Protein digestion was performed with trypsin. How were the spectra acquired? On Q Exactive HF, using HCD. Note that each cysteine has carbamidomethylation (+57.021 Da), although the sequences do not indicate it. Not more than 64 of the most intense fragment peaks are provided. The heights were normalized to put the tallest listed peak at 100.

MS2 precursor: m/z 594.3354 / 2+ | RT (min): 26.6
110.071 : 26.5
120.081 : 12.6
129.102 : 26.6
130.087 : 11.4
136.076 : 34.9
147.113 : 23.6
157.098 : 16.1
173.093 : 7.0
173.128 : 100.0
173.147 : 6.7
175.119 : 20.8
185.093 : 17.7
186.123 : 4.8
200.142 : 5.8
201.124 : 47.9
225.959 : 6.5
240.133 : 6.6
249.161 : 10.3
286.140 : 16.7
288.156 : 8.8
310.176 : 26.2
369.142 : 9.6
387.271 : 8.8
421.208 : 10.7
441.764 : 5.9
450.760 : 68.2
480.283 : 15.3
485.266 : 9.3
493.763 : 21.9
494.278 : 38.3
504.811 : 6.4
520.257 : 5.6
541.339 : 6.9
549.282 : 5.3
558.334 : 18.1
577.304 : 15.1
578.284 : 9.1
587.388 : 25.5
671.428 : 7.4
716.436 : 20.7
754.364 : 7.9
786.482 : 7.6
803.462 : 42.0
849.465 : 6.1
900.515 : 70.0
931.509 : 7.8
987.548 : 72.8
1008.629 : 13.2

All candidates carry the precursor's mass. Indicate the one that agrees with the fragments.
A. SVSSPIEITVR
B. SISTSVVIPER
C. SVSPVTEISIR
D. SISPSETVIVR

Pick D, SISPSETVIVR. Matched ions (b and y): 1 for A, 7 for B, 1 for C and 11 for D.

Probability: 0.99
Peak identities: 157.098 SP-CO internal | 173.128 a2+ | 175.119 y1+ | 185.093 SP internal | 201.124 b2+ | 288.156 b3+ | 387.271 y3+ | 450.760 y8++ | 494.278 y9++ | 587.388 y5+ | 716.436 y6+ | 803.462 y7+ | 900.515 y8+ | 987.548 y9+